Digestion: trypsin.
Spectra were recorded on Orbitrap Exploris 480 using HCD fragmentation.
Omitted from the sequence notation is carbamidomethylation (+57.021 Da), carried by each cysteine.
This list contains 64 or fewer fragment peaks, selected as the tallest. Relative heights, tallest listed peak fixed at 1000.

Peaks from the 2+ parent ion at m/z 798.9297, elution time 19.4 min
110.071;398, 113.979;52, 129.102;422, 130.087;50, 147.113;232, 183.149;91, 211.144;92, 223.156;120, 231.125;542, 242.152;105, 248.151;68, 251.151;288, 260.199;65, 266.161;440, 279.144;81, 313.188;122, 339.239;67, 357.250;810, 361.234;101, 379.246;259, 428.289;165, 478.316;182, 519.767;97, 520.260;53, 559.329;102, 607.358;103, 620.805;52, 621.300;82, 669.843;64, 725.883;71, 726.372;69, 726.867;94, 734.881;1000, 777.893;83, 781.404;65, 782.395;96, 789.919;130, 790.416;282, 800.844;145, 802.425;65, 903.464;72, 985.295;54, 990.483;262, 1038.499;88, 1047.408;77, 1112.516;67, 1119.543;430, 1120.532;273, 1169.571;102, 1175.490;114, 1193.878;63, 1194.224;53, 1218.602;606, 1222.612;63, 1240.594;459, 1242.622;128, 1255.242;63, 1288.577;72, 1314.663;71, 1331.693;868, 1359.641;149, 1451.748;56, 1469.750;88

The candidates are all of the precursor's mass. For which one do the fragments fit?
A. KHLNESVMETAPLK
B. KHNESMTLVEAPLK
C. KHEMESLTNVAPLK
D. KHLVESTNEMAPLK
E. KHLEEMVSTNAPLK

D.

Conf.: very strong
Peak labels: 147.11: y1 | 260.20: y2 | 357.25: y3 | 428.29: y4 | 559.33: y5 | 802.43: y7 | 903.46: y8 | 990.48: y9 | 1119.54: y10 | 1218.60: y11 | 1331.69: y12 | 734.88: y13²⁺ | 266.16: b2 | 379.25: b3 | 478.32: b4 | 607.36: b5 | 519.77: b9²⁺ | 1169.57: b10 | 1240.59: b11 | 620.81: b11²⁺ | 725.88: b13²⁺ | 129.10: y1-H2O | 130.09: y1-NH3 | 339.24: y3-H2O | 1314.66: y12-NH3 | 1451.75: y13-NH3 | 726.37: y13-NH3²⁺ | 248.15: b2-H2O | 361.23: b3-H2O | 1222.61: b11-H2O | 789.92: prec-H2O²⁺ | 790.42: prec-NH3²⁺ | 183.15: internal PL-CO | 211.14: internal PL | 223.16: internal HL-CO | 251.15: internal HL | 110.07: H immonium